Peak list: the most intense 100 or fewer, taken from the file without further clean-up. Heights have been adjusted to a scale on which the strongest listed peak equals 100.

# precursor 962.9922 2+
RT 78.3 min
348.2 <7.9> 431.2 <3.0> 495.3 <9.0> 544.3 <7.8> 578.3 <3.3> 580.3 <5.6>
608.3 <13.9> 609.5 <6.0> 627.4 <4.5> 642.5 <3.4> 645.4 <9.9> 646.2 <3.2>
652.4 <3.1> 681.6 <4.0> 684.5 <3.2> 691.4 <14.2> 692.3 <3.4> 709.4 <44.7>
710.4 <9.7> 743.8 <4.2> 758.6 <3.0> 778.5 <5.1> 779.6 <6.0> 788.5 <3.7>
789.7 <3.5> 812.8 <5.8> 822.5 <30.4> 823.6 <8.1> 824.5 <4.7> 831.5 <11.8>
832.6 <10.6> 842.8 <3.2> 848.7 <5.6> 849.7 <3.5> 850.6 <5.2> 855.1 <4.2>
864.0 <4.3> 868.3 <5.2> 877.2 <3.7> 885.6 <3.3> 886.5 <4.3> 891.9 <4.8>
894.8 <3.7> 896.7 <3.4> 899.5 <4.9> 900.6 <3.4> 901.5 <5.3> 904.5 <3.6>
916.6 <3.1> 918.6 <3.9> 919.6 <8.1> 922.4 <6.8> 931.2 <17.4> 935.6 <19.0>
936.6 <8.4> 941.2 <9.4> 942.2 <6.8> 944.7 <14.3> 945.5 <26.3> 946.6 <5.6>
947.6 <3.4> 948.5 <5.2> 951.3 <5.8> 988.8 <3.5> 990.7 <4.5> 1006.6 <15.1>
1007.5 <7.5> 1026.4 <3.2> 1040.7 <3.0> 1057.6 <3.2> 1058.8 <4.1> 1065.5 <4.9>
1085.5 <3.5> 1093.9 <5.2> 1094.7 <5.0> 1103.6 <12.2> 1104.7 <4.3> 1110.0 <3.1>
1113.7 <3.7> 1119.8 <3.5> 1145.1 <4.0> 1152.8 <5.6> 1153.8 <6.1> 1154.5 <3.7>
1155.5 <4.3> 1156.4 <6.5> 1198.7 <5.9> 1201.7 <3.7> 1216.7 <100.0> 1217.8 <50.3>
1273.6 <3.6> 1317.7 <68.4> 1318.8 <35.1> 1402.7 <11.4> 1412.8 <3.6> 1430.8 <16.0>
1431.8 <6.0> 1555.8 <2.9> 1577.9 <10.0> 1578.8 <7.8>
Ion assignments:
b3	348.2
b4	495.3
a5	580.3
b5	608.3
b5 M+1	609.5
y5	652.4
b6-H2O or y6-H2O	691.4
y6 or b6	709.4
a7	778.5
y7	822.5
y7 M+1	823.6
b8-H2O	901.5
b8	919.6
y8	935.6
y8 M+1	936.6
b9	990.7
y9	1006.6
y9 M+1	1007.5
b10-H2O	1085.5
b10	1103.6
b10 M+1	1104.7
y11	1216.7
y11 M+1	1217.8
y12	1317.7
y12 M+1	1318.8
b13	1402.7
y13-H2O	1412.8
y13	1430.8
y13 M+1	1431.8
y14	1577.9
y14 M+1	1578.8
Sequences that fit:
- M[Oxidation]AEFITPIAILGEQM[Oxidation]TK (very strong)
Calculated mass: 1923.9686 Da | Intensity explained: 59% | Bonds covered: 9 of 16 | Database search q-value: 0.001 | Order not shown by the fragments: M1-E3, P7-I8, L11-G12, Q14-K17

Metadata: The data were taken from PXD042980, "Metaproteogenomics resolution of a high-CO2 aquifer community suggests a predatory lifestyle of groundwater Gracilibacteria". Sample details: organism: groundwater microbial community; material: filtered groundwater biomass; setting: high-CO2 cold-water geyser groundwater; extract: SDS protein extract, in-gel tryptic digest. The enzyme used for digestion was trypsin. Data were collected with CID fragmentation on LTQ Orbitrap Elite. Fragments were measured at unit resolution, so match them within 0.5 m/z.